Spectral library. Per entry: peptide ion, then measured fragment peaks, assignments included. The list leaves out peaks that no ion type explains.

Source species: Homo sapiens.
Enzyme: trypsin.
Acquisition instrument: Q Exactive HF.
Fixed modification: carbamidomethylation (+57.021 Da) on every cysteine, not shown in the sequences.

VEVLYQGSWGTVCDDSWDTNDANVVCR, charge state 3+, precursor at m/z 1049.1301
(133.043) 9 <immonium C(cam)>
(136.076) 15 <immonium Y>
(159.092) 56 <immonium W>
(175.119) 35 <y1>
(201.124) 23 <a2>
(213.160) 8 <internal VL>
(229.119) 87 <b2>
(246.124) 8 <internal SW-CO>
(260.107) 10 <internal VC>
(274.119) 7 <internal SW>
(276.066) 11 <internal CD>
(277.155) 10 <internal LY>
(292.130) 18 <internal YQ>
(318.124) 12 <y2-NH3>
(328.187) 67 <b3>
(335.150) 75 <y2>
(342.203) 13 <internal EVL>
(376.224) 8 <internal VLY>
(391.092) 20 <internal CDD>
(405.214) 7 <internal LYQ>
(413.276) 9 <a4>
(417.191) 8 <y3-NH3>
(434.219) 100 <y3>
(441.271) 20 <b4>
(478.124) 12 <internal CDDS>
(505.265) 13 <internal EVLY>
(533.287) 31 <y4>
(604.335) 6 <b5>
(647.331) 47 <y5>
(718.368) 77 <y6>
(833.394) 44 <y7>
(947.439) 50 <y8>
(1031.461) 7 <y9-NH3>
(1145.500) 11 <y10-H2O>
(1146.490) 17 <y10-NH3>
(1163.513) 84 <y10>
(1349.597) 25 <y11>
(1436.620) 17 <y12>
(1551.655) 7 <y13>
(1666.672) 7 <y14>
Probability: 0.99

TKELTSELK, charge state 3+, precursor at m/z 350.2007
(129.103) 100 <y1-H2O>
(130.087) 43 <y1-NH3>
(147.113) 66 <y1>
(171.077) 9 <internal TS-H2O>
(189.087) 21 <internal TS>
(197.129) 15 <internal LT-H2O>
(212.140) 8 <b2-H2O>
(213.124) 7 <b2-NH3>
(215.140) 14 <internal LT>
(217.082) 38 <internal SE>
(225.123) 4 <internal EL-H2O>
(230.151) 20 <b2>
(240.135) 11 <internal KE-H2O>
(242.187) 12 <y2-H2O>
(243.134) 4 <internal EL>
(258.145) 6 <internal KE>
(260.197) 77 <y2>
(300.119) 8 <internal TSE-H2O>
(318.130) 6 <internal TSE>
(341.183) 16 <b3-H2O>
(342.166) 5 <b3-NH3>
(359.193) 27 <b3>
(371.230) 31 <y3-H2O>
(389.240) 11 <y3>
(444.283) 7 <a4>
(454.268) 7 <b4-H2O>
(458.263) 5 <y4-H2O>
(472.278) 16 <b4>
(476.272) 69 <y4>
(577.320) 14 <y5>
Probability: 0.99

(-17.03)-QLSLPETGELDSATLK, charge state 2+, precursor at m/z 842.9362
(129.103) 7 <y1-H2O>
(130.087) 7 <y1-NH3>
(147.113) 13 <y1>
(225.124) 8 <b2>
(260.198) 12 <y2>
(294.145) 14 <b3-H2O>
(298.177) 14 <internal SLP>
(312.156) 25 <b3>
(328.151) 28 <internal PET>
(361.245) 13 <y3>
(407.230) 8 <b4-H2O>
(514.215) 13 <internal PETGE>
(519.315) 31 <y5>
(621.816) 21 <y12-H2O++>
(630.821) 32 <y12++>
(634.342) 16 <y6>
(747.426) 24 <y7>
(876.463) 10 <y8>
(933.490) 41 <y9>
(1034.538) 75 <y10>
(1145.565) 9 <y11-H2O>
(1163.581) 17 <y11>
(1242.626) 12 <y12-H2O>
(1260.635) 100 <y12>
Probability: 0.99

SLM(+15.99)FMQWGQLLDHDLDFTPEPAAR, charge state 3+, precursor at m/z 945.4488
(110.071) 7 <immonium H>
(120.081) 5 <immonium F>
(159.091) 5 <immonium W>
(173.128) 56 <a2>
(175.119) 17 <y1>
(186.087) 13 <internal GQ>
(201.123) 27 <b2>
(253.093) 8 <internal DH>
(260.106) 5 <internal MQ>
(267.117) 29 <internal M(+15.99)F-CO>
(284.159) 6 <b3-CH4SO>
(295.111) 28 <internal M(+15.99)F>
(330.148) 6 <b3-H2O>
(348.158) 57 <b3>
(372.166) 19 <internal QWG>
(397.219) 13 <y4-NH3>
(407.174) 7 <internal FMQ>
(414.246) 88 <y4>
(426.151) 19 <internal M(+15.99)FM>
(467.232) 7 <a4>
(481.202) 18 <internal LDHD>
(485.250) 6 <internal WGQL>
(495.226) 20 <b4>
(550.269) 7 <y10-NH3++>
(554.211) 6 <internal M(+15.99)FMQ>
(640.341) 100 <y6>
(684.831) 8 <y12++>
(741.389) 36 <y7>
(855.427) 8 <y15++>
(888.458) 61 <y8>
(910.939) 6 <y16-NH3++>
(947.971) 29 <y17++>
(1003.484) 43 <y9>
(1032.497) 6 <y18-NH3++>
(1041.006) 26 <y18++>
(1096.031) 16 <y19-H2O++>
(1116.565) 36 <y10>
(1231.594) 36 <y11>
(1244.083) 5 <y21++>
(1368.655) 34 <y12>
(1483.682) 35 <y13>
(1596.760) 15 <y14>
(1709.845) 7 <y15>
(1894.929) 5 <y17>
Probability: 0.99

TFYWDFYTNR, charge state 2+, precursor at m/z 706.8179
(120.081) 26 <immonium F>
(136.076) 46 <immonium Y>
(159.091) 14 <immonium W>
(175.119) 8 <y1>
(216.098) 1 <internal TN>
(221.128) 100 <a2>
(235.108) 14 <internal DF-CO>
(249.123) 35 <b2>
(263.103) 20 <internal DF>
(272.135) 2 <y2-NH3>
(283.144) 6 <internal FY-CO>
(289.162) 2 <y2>
(302.114) 2 <internal WD>
(311.139) 2 <internal FY>
(322.155) 11 <internal YW-CO>
(350.150) 6 <internal YW>
(373.183) 5 <y3-NH3>
(390.209) 10 <y3>
(394.175) 2 <b3-H2O>
(412.187) 5 <b3>
(465.177) 6 <internal YWD>
(536.247) 2 <y4-NH3>
(553.274) 11 <y4>
(700.341) 47 <y5>
(815.368) 45 <y6>
(984.426) 2 <y7-NH3>
(1001.447) 43 <y7>
(1164.513) 40 <y8>
Probability: 0.99

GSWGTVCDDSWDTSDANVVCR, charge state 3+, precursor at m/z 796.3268
(133.043) 8 <immonium C(cam)>
(158.092) 4 <y1-NH3>
(159.092) 100 <immonium W>
(171.076) 4 <internal TS-H2O>
(175.119) 21 <y1>
(185.056) 4 <internal DS-H2O>
(186.087) 4 <internal AN>
(189.087) 11 <internal TS>
(203.067) 5 <internal DS>
(217.082) 7 <internal DT>
(244.108) 4 <internal WG>
(246.124) 5 <internal SW-CO>
(256.108) 4 <internal SW-H2O>
(260.106) 7 <internal VC>
(274.118) 6 <internal SW>
(276.065) 7 <internal CD>
(286.104) 5 <internal DTS-H2O>
(302.114) 4 <internal WD>
(304.114) 4 <internal DTS>
(313.130) 9 <b3-H2O>
(318.123) 11 <y2-NH3>
(335.150) 29 <y2>
(370.153) 5 <b4-H2O>
(391.091) 16 <internal CDD>
(400.182) 4 <internal DANV>
(417.191) 6 <y3-NH3>
(434.218) 63 <y3>
(461.214) 4 <a5>
(471.199) 14 <b5-H2O>
(478.124) 12 <internal CDDS>
(489.210) 5 <b5>
(533.287) 27 <y4>
(570.267) 19 <b6-H2O>
(588.276) 3 <b6>
(630.303) 6 <y5-NH3>
(647.330) 44 <y5>
(718.367) 54 <y6>
(816.370) 5 <y7-NH3>
(833.393) 44 <y7>
(903.404) 4 <y8-NH3>
(920.426) 42 <y8>
(1021.473) 29 <y9>
(1118.488) 13 <y10-H2O>
(1136.501) 27 <y10>
(1322.582) 5 <y11>
Probability: 0.99